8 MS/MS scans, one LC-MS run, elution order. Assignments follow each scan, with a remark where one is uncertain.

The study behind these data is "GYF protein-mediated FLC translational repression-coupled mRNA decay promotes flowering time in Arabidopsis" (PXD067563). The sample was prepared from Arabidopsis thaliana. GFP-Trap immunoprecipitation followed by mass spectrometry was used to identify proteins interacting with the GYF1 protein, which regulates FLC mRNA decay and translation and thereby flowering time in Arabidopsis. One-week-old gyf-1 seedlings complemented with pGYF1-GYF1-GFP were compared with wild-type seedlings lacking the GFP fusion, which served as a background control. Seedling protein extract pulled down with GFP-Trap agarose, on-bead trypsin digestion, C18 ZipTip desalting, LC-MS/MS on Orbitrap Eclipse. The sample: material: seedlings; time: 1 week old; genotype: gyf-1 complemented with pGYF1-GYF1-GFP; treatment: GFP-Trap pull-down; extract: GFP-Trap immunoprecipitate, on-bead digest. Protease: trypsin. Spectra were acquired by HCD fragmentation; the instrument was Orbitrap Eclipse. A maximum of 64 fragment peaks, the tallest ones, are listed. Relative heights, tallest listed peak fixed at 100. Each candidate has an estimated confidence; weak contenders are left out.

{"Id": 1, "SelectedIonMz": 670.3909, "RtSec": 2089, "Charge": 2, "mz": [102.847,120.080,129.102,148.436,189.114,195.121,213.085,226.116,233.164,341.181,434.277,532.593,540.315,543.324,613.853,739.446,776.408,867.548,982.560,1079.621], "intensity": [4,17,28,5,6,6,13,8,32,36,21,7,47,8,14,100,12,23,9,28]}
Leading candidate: IFPDKPVTVRPA
Match confidence: almost certain
Chemical formula: C63H102N16O16
Measured neutral mass: 1338.767 Da
Cleavage: one end was not made by the enzyme
Residues whose order the peaks leave open: P6-V7, T8-A12
Peaks accounted for: 543.324: y5 | 739.446: y7 +PV | 867.548: y8 +K | 434.277: y8++ | 982.560: y9 +D | 1079.621: y10 +P | 540.315: y10++ | 613.853: y11++ +F | 341.181: b6-NH3++ | 233.164: a2 | 213.085: internal PD | 120.080: Imm-F

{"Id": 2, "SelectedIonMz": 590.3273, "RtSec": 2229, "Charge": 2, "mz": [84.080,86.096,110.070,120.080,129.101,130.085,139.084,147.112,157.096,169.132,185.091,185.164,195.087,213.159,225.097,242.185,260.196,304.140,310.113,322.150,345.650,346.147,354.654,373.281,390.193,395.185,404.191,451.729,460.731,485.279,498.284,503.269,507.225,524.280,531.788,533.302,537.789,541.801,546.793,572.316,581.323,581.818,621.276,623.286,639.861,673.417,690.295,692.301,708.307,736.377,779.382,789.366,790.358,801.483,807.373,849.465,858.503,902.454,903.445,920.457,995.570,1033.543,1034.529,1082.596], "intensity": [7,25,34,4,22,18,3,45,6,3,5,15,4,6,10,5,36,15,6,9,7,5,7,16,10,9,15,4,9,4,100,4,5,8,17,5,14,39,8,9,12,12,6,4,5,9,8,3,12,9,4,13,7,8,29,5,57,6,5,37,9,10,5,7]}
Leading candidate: PSHGQNSVLLK
Match confidence: almost certain
Chemical formula: C51H86N16O16
Measured neutral mass: 1178.640 Da
Cleavage: one end was not made by the enzyme
Residues whose order the peaks leave open: none
Peaks accounted for: 147.112: y1 +K | 260.196: y2 +L | 373.281: y3 +L | 673.417: y6 +NSV | 801.483: y7 +Q | 858.503: y8 +G | 995.570: y9 +H | 498.284: y9++ | 1082.596: y10 +S | 541.801: y10++ | 185.091: b2 +PS | 322.150: b3 +H | 507.225: b5 +GQ | 621.276: b6 +N | 708.307: b7 +S | 354.654: b7++ | 807.373: b8 +V | 404.191: b8++ | 920.457: b9 +L | 460.731: b9++ | 1033.543: b10 +L | 129.101: y1-H2O | 130.085: y1-NH3 | 242.185: y2-H2O | 304.140: b3-H2O | 690.295: b7-H2O | 345.650: b7-H2O++ | 346.147: b7-NH3++ | 789.366: b8-H2O | 790.358: b8-NH3 | 395.185: b8-H2O++ | 902.454: b9-H2O | 451.729: b9-H2O++ | 157.096: a2 | 779.382: a8 | 581.323: p-H2O++ | 581.818: p-NH3++ | 185.164: internal VL-CO | 195.087: internal HG | 213.159: internal VL | 225.097: internal SH | 84.080: Imm-K-NH3 | 86.096: Imm-L/I | 110.070: Imm-H

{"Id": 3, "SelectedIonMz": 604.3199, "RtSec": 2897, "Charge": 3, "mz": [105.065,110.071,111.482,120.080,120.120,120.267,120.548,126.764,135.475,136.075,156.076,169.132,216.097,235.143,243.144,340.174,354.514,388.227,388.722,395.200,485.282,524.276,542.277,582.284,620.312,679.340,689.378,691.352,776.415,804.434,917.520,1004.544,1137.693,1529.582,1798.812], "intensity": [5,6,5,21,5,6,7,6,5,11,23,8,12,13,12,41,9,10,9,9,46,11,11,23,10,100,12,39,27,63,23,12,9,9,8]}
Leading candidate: GGGPTHLAILSQPPDTIH
Match confidence: highly likely
Chemical formula: C80H127N23O25
Measured neutral mass: 1809.938 Da
Cleavage: one end was not made by the enzyme
Residues whose order the peaks leave open: G1-L7, P14-I17
Peaks accounted for: 156.076: y1 +H | 582.284: y5 | 679.340: y6 +P | 340.174: y6++ | 620.312: b7 | 691.352: b8 +A | 804.434: b9 +I | 917.520: b10 +L | 1004.544: b11 +S | 395.200: y7-H2O++ | 216.097: internal SQ | 110.071: Imm-H

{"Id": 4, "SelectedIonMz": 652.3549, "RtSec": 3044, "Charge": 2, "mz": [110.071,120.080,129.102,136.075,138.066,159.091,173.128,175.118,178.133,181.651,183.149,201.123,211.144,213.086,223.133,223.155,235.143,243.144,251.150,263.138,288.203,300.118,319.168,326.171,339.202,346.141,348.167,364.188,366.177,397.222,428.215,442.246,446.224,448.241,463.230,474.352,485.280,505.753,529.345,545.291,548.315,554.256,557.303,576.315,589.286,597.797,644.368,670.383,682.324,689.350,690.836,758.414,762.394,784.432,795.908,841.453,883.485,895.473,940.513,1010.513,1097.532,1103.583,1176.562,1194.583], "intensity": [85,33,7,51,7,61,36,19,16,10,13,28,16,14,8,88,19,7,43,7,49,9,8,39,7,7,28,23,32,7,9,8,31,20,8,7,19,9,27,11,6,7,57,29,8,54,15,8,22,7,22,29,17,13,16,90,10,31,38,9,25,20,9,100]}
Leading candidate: SIYVGNLPGDIR
Match confidence: highly likely
Chemical formula: C58H94N16O18
Measured neutral mass: 1302.695 Da
Residues whose order the peaks leave open: S1-I2, P8-D10
Peaks accounted for: 175.118: y1 +R | 288.203: y2 +I | 557.303: y5 +PGD | 670.383: y6 +L | 784.432: y7 +N | 841.453: y8 +G | 940.513: y9 +V | 1103.583: y10 +Y | 201.123: b2 +SI | 364.188: b3 +Y | 442.246: y4-H2O | 173.128: a2 | 136.075: Imm-Y

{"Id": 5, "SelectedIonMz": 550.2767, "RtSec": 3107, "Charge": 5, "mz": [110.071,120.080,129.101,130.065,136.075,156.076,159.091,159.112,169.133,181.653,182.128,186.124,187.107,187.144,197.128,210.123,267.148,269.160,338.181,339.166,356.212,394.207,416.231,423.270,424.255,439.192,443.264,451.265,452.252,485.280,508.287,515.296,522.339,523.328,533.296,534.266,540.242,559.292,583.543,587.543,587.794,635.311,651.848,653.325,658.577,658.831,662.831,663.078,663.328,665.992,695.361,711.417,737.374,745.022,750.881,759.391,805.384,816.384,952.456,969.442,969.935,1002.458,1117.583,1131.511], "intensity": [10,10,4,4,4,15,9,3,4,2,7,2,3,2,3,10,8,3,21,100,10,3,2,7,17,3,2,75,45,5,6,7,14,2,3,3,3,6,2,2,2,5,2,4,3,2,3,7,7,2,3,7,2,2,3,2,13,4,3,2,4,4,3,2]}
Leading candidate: VSDVHTLYWEQSGKPDGHPVVFLH
Match confidence: almost certain
Chemical formula: C127H183N33O36
Measured neutral mass: 2746.347 Da
Cleavage: one end was not made by the enzyme
Residues whose order the peaks leave open: V1-S2, D3-H5, T6-L7, Y8-E10, G13-K14, P15-H18, P19-V20
Peaks accounted for: 156.076: y1 +H | 269.160: y2 +L | 416.231: y3 +F | 515.296: y4 +V | 711.417: y6 +PV | 356.212: y6++ | 1117.583: y10 | 559.292: y10++ | 651.848: y12++ +GK | 695.361: y13++ +S | 759.391: y14++ +Q | 665.992: y17+++ +YWE | 737.374: y19+++ +TL | 187.107: b2 +VS | 745.022: b20+++ | 750.881: y14-NH3++ | 159.112: a2 | 338.181: internal VHT | 439.192: internal SDVH | 443.264: internal PVVF | 451.265: internal VHTL | 110.071: Imm-H | 120.080: Imm-F | 136.075: Imm-Y | 159.091: Imm-W

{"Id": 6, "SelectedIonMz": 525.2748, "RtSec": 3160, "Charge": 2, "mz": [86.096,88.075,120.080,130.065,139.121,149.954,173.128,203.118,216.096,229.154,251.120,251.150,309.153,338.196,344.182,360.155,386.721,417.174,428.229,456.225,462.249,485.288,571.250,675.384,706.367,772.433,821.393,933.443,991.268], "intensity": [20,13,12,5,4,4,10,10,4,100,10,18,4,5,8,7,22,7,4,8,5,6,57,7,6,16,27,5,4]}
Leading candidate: LHPGGPFDPL
Match confidence: more likely than not
Measured neutral mass: 1048.535 Da
Peaks accounted for: 229.154: y2 +PL | 344.182: y3 +D | 251.150: b2 +LH | 462.249: b5 +PGG | 706.367: b7 +PF | 821.393: b8 +D | 309.153: internal PGGP | 360.155: internal PFD | 417.174: internal GPFD | 456.225: internal PGGPF | 571.250: internal PGGPFD | 86.096: Imm-L/I | 120.080: Imm-F

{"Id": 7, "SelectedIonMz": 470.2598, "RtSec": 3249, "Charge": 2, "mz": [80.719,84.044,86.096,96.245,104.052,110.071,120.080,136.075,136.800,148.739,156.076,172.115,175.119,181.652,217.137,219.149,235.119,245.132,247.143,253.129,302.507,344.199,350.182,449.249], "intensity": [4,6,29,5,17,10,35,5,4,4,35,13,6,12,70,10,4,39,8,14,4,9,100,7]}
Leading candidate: MLVFVPPH
Match confidence: almost certain
Chemical formula: C46H70N10O9S
Measured neutral mass: 938.505 Da
Cleavage: one end was not made by the enzyme
Residues whose order the peaks leave open: M1-L2
Peaks accounted for: 156.076: y1 +H | 253.129: y2 +P | 350.182: y3 +P | 449.249: y4 +V | 245.132: b2 +ML | 344.199: b3 +V | 235.119: y2-H2O | 217.137: a2 | 219.149: internal VF-CO | 247.143: internal VF | 86.096: Imm-L/I | 104.052: Imm-M | 110.071: Imm-H | 120.080: Imm-F

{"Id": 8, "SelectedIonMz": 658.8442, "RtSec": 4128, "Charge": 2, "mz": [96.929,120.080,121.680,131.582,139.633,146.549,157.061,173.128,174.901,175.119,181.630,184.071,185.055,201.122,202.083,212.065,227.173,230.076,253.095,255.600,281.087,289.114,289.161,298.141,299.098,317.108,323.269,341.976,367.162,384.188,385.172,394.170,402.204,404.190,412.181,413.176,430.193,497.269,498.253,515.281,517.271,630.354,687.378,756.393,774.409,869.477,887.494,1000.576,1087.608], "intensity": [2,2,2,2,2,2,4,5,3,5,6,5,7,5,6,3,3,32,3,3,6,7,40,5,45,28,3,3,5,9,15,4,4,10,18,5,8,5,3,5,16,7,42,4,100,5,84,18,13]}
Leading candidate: N(deam)NSLLSGIIDGGR
Match confidence: about even
Next best: NN(deam)SLLSGIIDGGR, about even
The fragments leave the site open.
Measured neutral mass: 1315.674 Da
Peaks accounted for (top candidate): 175.119: y1 +R | 289.161: y3 +GG | 404.190: y4 +D | 517.271: y5 +I | 630.354: y6 +I | 687.378: y7 +G | 774.409: y8 +S | 887.494: y9 +L | 1000.576: y10 +L | 1087.608: y11 +S | 230.076: b2 +N(deam)N | 317.108: b3 +S | 430.193: b4 +L | 756.393: y8-H2O | 869.477: y9-H2O | 212.065: b2-H2O | 299.098: b3-H2O | 412.181: b4-H2O | 202.083: a2 | 289.114: a3 | 173.128: internal SL-CO | 201.122: internal SL | 227.173: internal LL